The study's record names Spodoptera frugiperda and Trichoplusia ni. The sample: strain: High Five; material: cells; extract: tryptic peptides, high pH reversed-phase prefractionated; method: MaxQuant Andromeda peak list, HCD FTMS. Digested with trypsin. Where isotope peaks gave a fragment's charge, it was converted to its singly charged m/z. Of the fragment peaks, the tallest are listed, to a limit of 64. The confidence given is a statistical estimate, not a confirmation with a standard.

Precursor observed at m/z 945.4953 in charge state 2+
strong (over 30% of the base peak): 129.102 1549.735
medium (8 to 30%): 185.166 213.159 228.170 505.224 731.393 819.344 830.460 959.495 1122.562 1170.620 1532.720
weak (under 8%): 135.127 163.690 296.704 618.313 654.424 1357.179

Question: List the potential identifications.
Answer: IVKPDNTYEVLIDNEK, almost certain, 99%

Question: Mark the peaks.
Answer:
mz,ion
505.224,y4
618.313,y5
731.393,y6
830.460,y7
959.495,y8
1122.562,y9
1549.735,y13
213.159,b2
129.102,y1-H2O
1532.720,y13-NH3
185.166,a2
228.170,int. VK

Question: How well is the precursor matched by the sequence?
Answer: Theory gives m/z 945.4964; the error is then -1.1 ppm.

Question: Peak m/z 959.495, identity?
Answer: The peak at m/z 959.495 is y8: the last 8 residues (EVLIDNEK), charge 1+.

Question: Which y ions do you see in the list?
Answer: y4, y5, y6, y7, y8, y9 and y13.

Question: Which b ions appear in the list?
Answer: b2.